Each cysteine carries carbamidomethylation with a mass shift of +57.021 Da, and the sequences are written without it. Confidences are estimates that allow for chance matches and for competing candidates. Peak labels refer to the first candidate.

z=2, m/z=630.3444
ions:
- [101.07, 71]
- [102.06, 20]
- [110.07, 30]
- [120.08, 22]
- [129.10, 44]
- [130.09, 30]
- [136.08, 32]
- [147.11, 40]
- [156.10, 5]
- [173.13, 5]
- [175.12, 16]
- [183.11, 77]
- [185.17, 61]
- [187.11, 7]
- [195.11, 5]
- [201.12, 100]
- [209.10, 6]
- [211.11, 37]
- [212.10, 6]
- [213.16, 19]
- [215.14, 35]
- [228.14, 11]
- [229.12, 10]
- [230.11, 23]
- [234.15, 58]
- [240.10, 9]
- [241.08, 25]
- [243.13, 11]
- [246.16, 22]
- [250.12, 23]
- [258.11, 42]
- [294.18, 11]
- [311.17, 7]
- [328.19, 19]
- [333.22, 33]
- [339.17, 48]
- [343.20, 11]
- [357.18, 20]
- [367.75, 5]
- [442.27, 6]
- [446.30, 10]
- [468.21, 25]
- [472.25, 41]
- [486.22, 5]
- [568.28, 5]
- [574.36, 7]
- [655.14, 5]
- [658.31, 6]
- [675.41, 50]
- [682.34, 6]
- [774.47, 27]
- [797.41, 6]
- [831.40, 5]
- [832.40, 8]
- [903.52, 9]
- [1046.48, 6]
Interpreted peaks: Imm-Q at 101.07, a1 at 102.06, y1-H2O at 129.10, y1-NH3 at 130.09, y1 at 147.11, internal-IV-CO at 185.17, internal-VS at 187.11, a2 at 201.12, b2-H2O at 211.11, internal-TQ-H2O at 212.10, internal-IV at 213.16, internal-VQ at 228.14, b2 at 229.12, internal-TQ at 230.11, y2 at 234.15, internal-QE-H2O at 240.10, internal-QE at 258.11, y3 at 333.22, b3-H2O at 339.17, internal-TQI at 343.20, b3 at 357.18, y4 at 446.30, b4-H2O at 468.21, b4 at 486.22, y5 at 574.36, y6 at 675.41, y7 at 774.47, y8 at 903.52
Leading candidate: EVQEVTQIVSK
Conf.: 99%
PTMs: none | Elemental formula: C54H94N14O20 | Mass error: -2.1 ppm | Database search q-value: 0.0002 | Source protein: Replication protein A subunit (SMACR_03113, A0A8S9A2D6) | Location: 316-326 | Protein's organism: Sordaria macrospora | Precursor neutral mass: 1258.674 Da

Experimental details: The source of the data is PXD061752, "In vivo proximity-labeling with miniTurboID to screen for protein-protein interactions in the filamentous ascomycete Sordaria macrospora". The specimen is from Sordaria macrospora. Proteins were proteolysed with trypsin. Data acquired on Q Exactive HF. The peak lists were processed by MaxQuant, which moves fragments of known charge to their 1+ m/z.